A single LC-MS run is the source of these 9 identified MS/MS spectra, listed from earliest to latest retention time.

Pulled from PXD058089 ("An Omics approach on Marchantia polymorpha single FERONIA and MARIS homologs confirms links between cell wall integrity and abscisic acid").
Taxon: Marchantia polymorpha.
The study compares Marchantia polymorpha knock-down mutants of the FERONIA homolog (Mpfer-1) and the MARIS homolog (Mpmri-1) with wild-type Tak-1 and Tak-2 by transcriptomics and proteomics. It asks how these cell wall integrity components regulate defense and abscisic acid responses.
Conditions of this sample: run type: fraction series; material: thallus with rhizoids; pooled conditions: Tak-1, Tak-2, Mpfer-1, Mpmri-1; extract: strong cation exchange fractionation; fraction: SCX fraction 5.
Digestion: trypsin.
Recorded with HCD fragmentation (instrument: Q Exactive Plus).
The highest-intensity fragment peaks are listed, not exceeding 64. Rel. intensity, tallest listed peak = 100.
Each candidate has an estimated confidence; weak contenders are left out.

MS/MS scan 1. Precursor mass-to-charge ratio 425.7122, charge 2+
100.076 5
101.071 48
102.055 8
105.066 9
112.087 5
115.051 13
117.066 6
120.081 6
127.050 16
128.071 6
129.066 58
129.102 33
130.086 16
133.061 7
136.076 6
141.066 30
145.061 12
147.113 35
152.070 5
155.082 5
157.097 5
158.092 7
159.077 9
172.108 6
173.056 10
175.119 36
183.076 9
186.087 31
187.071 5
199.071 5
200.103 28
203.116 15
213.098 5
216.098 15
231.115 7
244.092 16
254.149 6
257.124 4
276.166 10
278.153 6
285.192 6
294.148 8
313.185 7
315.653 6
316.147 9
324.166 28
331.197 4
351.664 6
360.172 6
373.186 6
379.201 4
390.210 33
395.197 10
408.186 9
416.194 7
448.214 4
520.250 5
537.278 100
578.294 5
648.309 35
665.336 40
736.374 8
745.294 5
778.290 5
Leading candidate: GGAQFNTR
Estimated confidence: 99%
Protein match: Stomatal closure-related actin-binding protein 1 (AXG93_402s1170, A0A176WCP6)
Precursor neutral mass: 849.410 Da
Order not fixed by the main ion series: none
Ion assignments:
537.278: y4+
101.071: imm Q
665.336: y5+
175.119: y1+
648.309: y5-NH3+
390.210: y3+
186.087: b3+
324.166: y5-H2O++
115.051: b2+
276.166: y2+
736.374: y6+
158.092: a3+
120.081: imm F
373.186: y3-NH3+
520.250: y4-NH3+
112.087: imm R-NH3
257.124: internal GAQ

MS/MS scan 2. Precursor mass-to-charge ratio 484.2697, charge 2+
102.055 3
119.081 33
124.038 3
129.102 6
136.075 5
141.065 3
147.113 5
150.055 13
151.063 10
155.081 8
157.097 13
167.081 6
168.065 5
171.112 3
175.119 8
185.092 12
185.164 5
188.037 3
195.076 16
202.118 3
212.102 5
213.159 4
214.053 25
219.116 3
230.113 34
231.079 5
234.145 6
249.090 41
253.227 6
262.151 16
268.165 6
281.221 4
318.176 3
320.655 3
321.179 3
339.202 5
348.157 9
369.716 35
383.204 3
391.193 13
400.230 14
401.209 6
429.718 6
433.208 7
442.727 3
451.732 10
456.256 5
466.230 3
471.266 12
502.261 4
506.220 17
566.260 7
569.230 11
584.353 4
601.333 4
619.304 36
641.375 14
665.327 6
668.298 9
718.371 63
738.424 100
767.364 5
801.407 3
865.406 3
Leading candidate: TQPGIAPGAR
Estimated confidence: 99%
Precursor neutral mass: 966.525 Da
Order not fixed by the main ion series: T1-Q2, P7-A9
Ion assignments:
738.424: y8+
369.716: y8++
230.113: b2+
400.230: y4+
641.375: y7+
471.266: y5+
175.119: y1+
268.165: internal PGI
339.202: internal PGIA
212.102: b2-H2O+
584.353: y6+
202.118: a2+
383.204: y4-NH3+
Probable co-eluting peptide: TM(ox)VLDESR/2 at m/z 483.73, with b2+ 249.090, y2+ 262.151, b3+ 348.157, y3+ 391.193, y4+ 506.220, y5+ 619.304, y6+ 718.371, y7+ 865.406

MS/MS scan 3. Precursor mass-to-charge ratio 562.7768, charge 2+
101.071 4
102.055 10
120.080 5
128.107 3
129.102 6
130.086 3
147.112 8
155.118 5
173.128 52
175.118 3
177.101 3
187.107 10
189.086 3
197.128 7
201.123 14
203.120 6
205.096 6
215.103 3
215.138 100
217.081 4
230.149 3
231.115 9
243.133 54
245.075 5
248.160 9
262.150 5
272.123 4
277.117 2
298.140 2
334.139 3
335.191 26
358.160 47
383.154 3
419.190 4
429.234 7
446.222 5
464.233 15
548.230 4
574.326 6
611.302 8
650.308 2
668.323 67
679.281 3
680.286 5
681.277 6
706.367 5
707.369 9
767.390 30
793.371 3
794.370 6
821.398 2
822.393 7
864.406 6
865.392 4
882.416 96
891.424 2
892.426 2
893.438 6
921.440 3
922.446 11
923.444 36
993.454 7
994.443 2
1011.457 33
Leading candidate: LEDVGFESTK
Estimated confidence: 99%
Protein match: CBS domain-containing protein (AXG93_4751s1240, A0A176VE52)
Precursor neutral mass: 1123.539 Da
Order not fixed by the main ion series: none
Ion assignments:
215.138: a2+
882.416: y8+
668.323: y6+
243.133: b2+
358.160: b3+
1011.457: y9+
767.390: y7+
335.191: y3+
464.233: y4+
102.055: imm E
187.107: internal DV-CO
248.160: y2+
611.302: y5+
147.112: y1+
993.454: y9-H2O+
129.102: y1-H2O+
205.096: internal GF
864.406: y8-H2O+
120.080: imm F
245.075: internal ED
446.222: y4-H2O+
272.123: internal DVG
419.190: internal DVGF
865.392: y8-NH3+
217.081: internal ES
334.139: internal GFE
189.086: internal ST
215.103: internal DV
130.086: y1-NH3+
230.149: y2-H2O+
177.101: internal GF-CO
277.117: internal FE
650.308: y6-H2O+

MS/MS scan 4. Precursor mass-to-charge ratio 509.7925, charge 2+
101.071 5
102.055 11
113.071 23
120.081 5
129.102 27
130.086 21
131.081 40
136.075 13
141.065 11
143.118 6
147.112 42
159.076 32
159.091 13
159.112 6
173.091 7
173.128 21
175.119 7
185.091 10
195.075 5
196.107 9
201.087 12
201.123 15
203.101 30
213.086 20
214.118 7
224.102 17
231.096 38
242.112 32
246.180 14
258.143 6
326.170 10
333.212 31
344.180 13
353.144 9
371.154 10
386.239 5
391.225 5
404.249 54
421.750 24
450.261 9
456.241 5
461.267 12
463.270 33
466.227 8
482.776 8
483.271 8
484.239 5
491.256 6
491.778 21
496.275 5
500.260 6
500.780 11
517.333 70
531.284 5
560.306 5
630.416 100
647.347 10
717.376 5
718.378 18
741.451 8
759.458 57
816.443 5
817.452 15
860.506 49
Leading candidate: GTTELIASVK
Estimated confidence: 99%
Precursor neutral mass: 1017.570 Da
Order not fixed by the main ion series: G1-T2
Ion assignments:
630.416: y6+
517.333: y5+
759.458: y7+
404.249: y4+
860.506: y8+
147.112: y1+
131.081: a2+
231.096: internal TE
242.112: b3-H2O+
159.076: b2+
333.212: y3+
203.101: internal TT
129.102: y1-H2O+
421.750: y8-H2O++
130.086: y1-NH3+
213.086: internal TE-H2O
246.180: y2+
344.180: internal TEL
141.065: b2-H2O+
102.055: imm E
500.780: parent-H2O++
185.091: internal TT-H2O
371.154: b4-H2O+
326.170: internal TEL-H2O
741.451: y7-H2O+
258.143: internal ASV
386.239: y4-H2O+
484.239: b5-H2O+

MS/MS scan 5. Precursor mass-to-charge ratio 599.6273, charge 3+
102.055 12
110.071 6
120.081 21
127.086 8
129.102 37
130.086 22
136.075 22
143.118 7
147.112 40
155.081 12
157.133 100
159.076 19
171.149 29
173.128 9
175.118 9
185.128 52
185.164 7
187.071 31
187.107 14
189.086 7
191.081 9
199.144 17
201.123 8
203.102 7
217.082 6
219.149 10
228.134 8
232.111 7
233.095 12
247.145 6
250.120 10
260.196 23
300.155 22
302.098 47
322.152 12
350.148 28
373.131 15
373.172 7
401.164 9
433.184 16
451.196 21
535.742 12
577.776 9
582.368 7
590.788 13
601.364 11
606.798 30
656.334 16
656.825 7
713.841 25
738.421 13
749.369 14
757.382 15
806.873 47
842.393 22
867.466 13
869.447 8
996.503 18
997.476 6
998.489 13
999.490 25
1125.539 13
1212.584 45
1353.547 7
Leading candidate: LADADVSEEEHNNLLK
Estimated confidence: 99%
Precursor neutral mass: 1795.860 Da
Order not fixed by the main ion series: N12-L14
Ion assignments:
157.133: a2+
185.128: b2+
806.873: y14++
302.098: internal DAD
1212.584: y10+
147.112: y1+
129.102: y1-H2O+
187.071: internal AD
606.798: y10++
713.841: y12++
260.196: y2+
842.393: y15++
130.086: y1-NH3+
300.155: b3+
159.076: internal AD-CO
996.503: y8+
656.334: y11++
749.369: y13++
187.107: internal VS
738.421: y6+
867.466: y7+
1125.539: y9+
102.055: imm E
601.364: y5+
401.164: internal DADV
228.134: internal NL
373.172: internal ADVS
189.086: internal SE-CO
217.082: internal SE
110.071: imm H

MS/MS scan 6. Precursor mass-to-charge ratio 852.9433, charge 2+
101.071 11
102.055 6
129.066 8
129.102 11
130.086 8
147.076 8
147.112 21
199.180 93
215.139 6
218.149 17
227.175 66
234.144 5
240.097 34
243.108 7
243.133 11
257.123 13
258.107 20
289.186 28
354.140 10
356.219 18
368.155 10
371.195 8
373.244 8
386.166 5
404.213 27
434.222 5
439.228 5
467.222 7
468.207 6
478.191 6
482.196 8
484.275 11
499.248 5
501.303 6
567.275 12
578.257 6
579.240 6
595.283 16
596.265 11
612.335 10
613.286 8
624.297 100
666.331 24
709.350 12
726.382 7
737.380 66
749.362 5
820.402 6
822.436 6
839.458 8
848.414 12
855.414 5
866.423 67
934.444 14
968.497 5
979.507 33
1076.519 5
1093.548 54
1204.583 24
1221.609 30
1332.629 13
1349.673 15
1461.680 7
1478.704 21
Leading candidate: LLEQQNLEIGYDAAK
Estimated confidence: 99%
Precursor neutral mass: 1703.872 Da
Order not fixed by the main ion series: none
Ion assignments:
624.297: y6+
199.180: a2+
866.423: y8+
737.380: y7+
227.175: b2+
1093.548: y10+
240.097: internal EQ-H2O
979.507: y9+
1221.609: y11+
289.186: y3+
404.213: y4+
666.331: y12-H2O++
1204.583: y11-NH3+
1478.704: y13+
147.112: y1+
258.107: internal EQ
356.219: b3+
218.149: y2+
1349.673: y12+
257.123: internal QQ
1332.629: y12-NH3+
567.275: y5+
709.350: b6-NH3+
848.414: y8-H2O+
243.133: internal LE
129.102: y1-H2O+
484.275: b4+
101.071: imm Q
368.155: internal EQQ-H2O
612.335: b5+
130.086: y1-NH3+
839.458: b7+
726.382: b6+
1461.680: y13-NH3+
243.108: internal QN
215.139: internal LE-CO
822.436: b7-NH3+
102.055: imm E
968.497: b8+
1076.519: y10-NH3+
386.166: internal EQQ
499.248: internal LEQQ
Probable co-eluting peptide: GETDM(ox)GSKEDIIESINASEVAESK/3 at m/z 852.39, with y2+ 234.144, y4+ 434.222, y7+ 749.362, y8+ 820.402, y9+ 934.444

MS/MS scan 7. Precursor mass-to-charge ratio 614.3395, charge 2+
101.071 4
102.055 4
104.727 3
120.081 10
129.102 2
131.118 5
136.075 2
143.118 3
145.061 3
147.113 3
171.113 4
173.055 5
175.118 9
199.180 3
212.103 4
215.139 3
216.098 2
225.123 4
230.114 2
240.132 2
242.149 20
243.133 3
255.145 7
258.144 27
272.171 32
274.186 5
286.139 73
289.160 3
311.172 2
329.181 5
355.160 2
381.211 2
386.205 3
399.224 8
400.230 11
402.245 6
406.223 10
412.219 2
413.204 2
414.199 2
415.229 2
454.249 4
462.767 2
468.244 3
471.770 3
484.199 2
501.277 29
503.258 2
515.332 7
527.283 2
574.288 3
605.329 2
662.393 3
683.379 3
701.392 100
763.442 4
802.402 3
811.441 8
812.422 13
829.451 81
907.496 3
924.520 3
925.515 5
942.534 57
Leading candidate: DGILQSLTQPR
Estimated confidence: 99%
Protein match: Uncharacterized protein (AXG93_4324s1290, A0A176W1P3)
Precursor neutral mass: 1226.664 Da
Order not fixed by the main ion series: D1-G2, S6-L7
Ion assignments:
701.392: y6+
829.451: y7+
286.139: b3+
942.534: y8+
272.171: y2+
501.277: y4+
258.144: a3+
242.149: internal LQ
812.422: y7-NH3+
400.230: y3+
406.223: y7-H2O++
175.118: y1+
399.224: b4+
811.441: y7-H2O+
255.145: y2-NH3+
329.181: internal LQS
925.515: y8-NH3+
173.055: b2+
101.071: imm Q
212.103: internal TQ-H2O
171.113: internal GI
471.770: y8++
683.379: y6-H2O+
145.061: a2+
924.520: y8-H2O+
215.139: internal LT
143.118: internal GI-CO
415.229: y7++
605.329: parent-H2O++
462.767: y8-H2O++
381.211: b4-H2O+
311.172: internal LQS-H2O
527.283: b5+
216.098: internal QS
230.114: internal TQ

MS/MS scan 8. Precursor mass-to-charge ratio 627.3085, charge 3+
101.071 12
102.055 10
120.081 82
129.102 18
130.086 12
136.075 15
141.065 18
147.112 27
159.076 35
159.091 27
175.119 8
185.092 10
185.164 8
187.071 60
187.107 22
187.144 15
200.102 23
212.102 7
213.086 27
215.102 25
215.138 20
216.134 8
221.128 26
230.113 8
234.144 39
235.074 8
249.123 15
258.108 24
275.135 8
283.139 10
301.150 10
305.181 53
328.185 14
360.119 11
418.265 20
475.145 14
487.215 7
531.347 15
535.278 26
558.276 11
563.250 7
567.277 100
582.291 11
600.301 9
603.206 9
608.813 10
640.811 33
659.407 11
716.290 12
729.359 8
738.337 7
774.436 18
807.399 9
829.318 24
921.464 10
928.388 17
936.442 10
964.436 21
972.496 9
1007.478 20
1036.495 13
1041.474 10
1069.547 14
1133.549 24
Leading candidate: GEAQTLFPDM(ox)DQLIASK
Estimated confidence: 99%
Protein match: Uncharacterized protein (AXG93_2294s1090, A0A176WFB3)
Precursor neutral mass: 1878.904 Da
Order not fixed by the main ion series: G1-E2, Q4-T5
Ion assignments:
567.277: y10++
120.081: imm F
187.071: b2+
305.181: y3+
234.144: y2+
159.076: a2+
640.811: y11++
147.112: y1+
213.086: internal PD
535.278: y10-CH4SO++
1133.549: y10+
258.108: b3+
200.102: internal AQ
215.138: internal TL
418.265: y4+
129.102: y1-H2O+
774.436: y7+
187.144: internal TL-CO
531.347: y5+
1069.547: y10-CH4SO+
475.145: internal PDM(ox)D
1036.495: y9+
716.290: internal PDM(ox)DQL
130.086: y1-NH3+
101.071: imm Q
659.407: y6+
558.276: y10-H2O++
582.291: b6-H2O+
360.119: internal PDM(ox)
301.150: internal AQT
921.464: y8+
608.813: y11-CH4SO++
283.139: internal AQT-H2O
102.055: imm E
185.092: internal PD-CO
600.301: b6+
972.496: y9-CH4SO+
603.206: internal PDM(ox)DQ
230.113: a3+
216.134: y2-H2O+
729.359: b7-H2O+
487.215: b5+

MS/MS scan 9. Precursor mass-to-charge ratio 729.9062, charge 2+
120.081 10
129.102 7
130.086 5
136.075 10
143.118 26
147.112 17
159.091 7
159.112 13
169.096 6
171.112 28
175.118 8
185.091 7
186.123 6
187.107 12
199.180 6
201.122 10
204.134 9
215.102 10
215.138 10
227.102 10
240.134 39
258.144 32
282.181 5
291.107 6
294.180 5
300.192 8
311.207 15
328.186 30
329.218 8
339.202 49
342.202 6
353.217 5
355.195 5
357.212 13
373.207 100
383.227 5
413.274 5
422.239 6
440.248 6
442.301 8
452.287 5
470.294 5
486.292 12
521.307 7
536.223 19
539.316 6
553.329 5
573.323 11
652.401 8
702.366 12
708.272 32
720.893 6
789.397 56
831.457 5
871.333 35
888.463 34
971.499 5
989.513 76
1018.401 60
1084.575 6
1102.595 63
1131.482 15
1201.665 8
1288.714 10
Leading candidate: GLSVLTVSESLPEK
Estimated confidence: 99%
Precursor neutral mass: 1457.798 Da
Order not fixed by the main ion series: G1-L2, P12-E13
Ion assignments:
373.207: y3+
989.513: y9+
1102.595: y10+
789.397: y7+
339.202: b4-H2O+
240.134: b3-H2O+
888.463: y8+
258.144: b3+
171.112: b2+
143.118: a2+
147.112: y1+
357.212: b4+
159.112: internal SV-CO
187.107: internal SV
702.366: y6+
486.292: y4+
573.323: y5+
215.138: internal LT
227.102: internal PE
201.122: internal LS
442.301: a5+
652.401: b7-H2O+
329.218: a4+
300.192: internal LSV
1201.665: y11+
129.102: y1-H2O+
720.893: parent-H2O++
169.096: internal SV-H2O
130.086: y1-NH3+
413.274: internal LSVL
452.287: b5-H2O+
470.294: b5+
282.181: internal LSV-H2O
553.329: b6-H2O+
355.195: y3-H2O+
971.499: y9-H2O+